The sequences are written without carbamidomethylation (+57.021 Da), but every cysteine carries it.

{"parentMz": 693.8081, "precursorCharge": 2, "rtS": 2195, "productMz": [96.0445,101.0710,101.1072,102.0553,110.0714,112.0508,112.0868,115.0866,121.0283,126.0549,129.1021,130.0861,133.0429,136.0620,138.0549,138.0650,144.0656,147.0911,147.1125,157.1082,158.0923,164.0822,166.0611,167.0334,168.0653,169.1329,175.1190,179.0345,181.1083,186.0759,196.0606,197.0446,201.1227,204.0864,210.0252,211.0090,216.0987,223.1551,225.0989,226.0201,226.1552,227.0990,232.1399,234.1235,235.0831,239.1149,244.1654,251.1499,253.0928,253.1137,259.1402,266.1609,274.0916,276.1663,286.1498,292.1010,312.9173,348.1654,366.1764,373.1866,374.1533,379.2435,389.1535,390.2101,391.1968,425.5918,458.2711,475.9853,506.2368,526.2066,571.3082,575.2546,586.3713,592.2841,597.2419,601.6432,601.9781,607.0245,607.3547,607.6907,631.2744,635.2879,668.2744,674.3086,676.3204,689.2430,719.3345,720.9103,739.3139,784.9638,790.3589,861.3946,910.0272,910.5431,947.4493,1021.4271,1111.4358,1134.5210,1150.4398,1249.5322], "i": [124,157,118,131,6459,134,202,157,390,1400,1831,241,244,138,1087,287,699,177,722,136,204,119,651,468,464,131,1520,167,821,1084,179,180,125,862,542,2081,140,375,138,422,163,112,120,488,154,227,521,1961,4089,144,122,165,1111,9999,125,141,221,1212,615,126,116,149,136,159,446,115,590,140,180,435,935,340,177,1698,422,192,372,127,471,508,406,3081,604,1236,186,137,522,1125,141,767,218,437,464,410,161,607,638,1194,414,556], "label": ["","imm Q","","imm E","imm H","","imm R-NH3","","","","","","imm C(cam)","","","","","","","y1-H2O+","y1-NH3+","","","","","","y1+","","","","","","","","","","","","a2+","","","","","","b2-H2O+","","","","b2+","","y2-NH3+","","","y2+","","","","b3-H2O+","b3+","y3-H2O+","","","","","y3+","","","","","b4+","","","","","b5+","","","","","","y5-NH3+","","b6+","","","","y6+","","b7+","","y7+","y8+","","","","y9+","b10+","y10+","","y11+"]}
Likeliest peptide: HDLCAAAQEN(deam)TR - 98%
Elemental formula: C54H87N19O22S
Matched intensity: 47%
Backbone bonds with an ion: 10 of 11
Protein match: Stanniocalcin-2 (STC2, O76061)
Protein's organism: Homo sapiens
Observed mass: 1385.602 Da
Residues whose order the peaks leave open: Q8-E9

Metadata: Organism: Homo sapiens. Proteins were proteolysed with trypsin. For these spectra the fragmentation method was HCD.